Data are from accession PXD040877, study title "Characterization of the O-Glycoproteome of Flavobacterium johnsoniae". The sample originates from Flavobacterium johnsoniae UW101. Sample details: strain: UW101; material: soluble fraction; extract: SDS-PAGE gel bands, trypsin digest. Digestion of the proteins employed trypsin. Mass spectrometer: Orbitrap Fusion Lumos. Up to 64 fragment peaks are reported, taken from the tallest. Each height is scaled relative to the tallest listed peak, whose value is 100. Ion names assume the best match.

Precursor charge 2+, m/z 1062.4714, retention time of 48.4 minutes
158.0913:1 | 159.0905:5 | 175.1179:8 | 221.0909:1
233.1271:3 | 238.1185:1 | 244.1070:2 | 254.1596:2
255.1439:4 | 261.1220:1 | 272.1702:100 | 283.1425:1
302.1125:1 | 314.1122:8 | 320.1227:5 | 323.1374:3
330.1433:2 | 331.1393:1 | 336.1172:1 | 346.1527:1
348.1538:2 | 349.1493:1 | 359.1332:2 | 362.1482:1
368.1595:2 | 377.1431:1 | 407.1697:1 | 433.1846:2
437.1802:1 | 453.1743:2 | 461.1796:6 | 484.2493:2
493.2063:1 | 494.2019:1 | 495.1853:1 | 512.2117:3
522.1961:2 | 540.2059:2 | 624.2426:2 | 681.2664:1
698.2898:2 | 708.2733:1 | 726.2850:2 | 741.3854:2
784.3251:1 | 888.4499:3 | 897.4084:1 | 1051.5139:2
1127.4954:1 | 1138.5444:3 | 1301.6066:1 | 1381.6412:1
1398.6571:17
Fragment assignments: 175.1179: y1+ +R | 272.1702: y2+ +P | 484.2493: y4+ +PD | 741.3854: y7+ +GSI | 888.4499: y8+ +F | 1051.5139: y9+ +Y | 1138.5444: y10+ +S | 1301.6066: y11+ +Y | 1398.6571: y12+ +P | 320.1227: b3+ +DGF | 540.2059: b5+ +YG | 726.2850: b6+ +W | 158.0913: y1-NH3+ | 254.1596: y2-H2O+ | 255.1439: y2-NH3+ | 1381.6412: y12-NH3+ | 302.1125: b3-H2O+ | 522.1961: b5-H2O+ | 708.2733: b6-H2O+ | 512.2117: a5+ | 698.2898: a6+ | 221.0909: YG internal | 233.1271: PY-CO internal | 244.1070: GW internal | 261.1220: PY internal | 330.1433: PYS-H2O internal | 348.1538: PYS internal | 368.1595: GFY internal | 407.1697: YGW internal | 159.0905: imm(W)
Matches:
1. DGFYGWPYSYFGSIPDPR (0.95)
PTMs: none; Theoretical neutral mass: 2122.9425 Da; Share of listed intensity explained: 81%; Protein: Glucose/sorbosone dehydrogenase-like protein (Fjoh_0422, A5FMV9); Residues: 283-300; Taxon: Flavobacterium johnsoniae; Observed mass: 2122.928 Da; Order not shown by the fragments: D1-F3, Y4-G5, G12-I14, P15-D16